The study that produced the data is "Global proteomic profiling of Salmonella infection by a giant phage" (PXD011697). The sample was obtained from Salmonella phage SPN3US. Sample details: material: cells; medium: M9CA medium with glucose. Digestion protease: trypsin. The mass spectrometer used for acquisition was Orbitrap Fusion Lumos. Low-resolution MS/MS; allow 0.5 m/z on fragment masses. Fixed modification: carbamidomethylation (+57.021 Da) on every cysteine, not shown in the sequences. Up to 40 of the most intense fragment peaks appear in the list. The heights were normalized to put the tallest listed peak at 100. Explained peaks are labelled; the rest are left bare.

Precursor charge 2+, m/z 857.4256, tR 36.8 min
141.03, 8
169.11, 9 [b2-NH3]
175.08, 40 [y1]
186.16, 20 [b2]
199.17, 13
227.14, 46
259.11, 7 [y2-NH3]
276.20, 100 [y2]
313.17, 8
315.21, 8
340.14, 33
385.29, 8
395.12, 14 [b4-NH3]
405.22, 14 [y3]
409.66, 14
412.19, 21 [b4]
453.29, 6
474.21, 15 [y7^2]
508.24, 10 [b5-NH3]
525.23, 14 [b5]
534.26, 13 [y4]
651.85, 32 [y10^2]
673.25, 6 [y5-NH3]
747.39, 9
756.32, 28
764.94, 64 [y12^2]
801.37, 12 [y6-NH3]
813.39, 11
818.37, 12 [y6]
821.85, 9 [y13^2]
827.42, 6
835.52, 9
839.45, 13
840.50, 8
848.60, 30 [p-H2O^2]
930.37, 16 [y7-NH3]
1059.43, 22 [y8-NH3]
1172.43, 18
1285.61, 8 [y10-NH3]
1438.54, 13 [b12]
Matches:
1. ANPELLEEQREETR [0.99]
Modifications: none; Formula: C70H116N22O28; Explained intensity: 67%; Backbone bonds with an ion: 10 of 13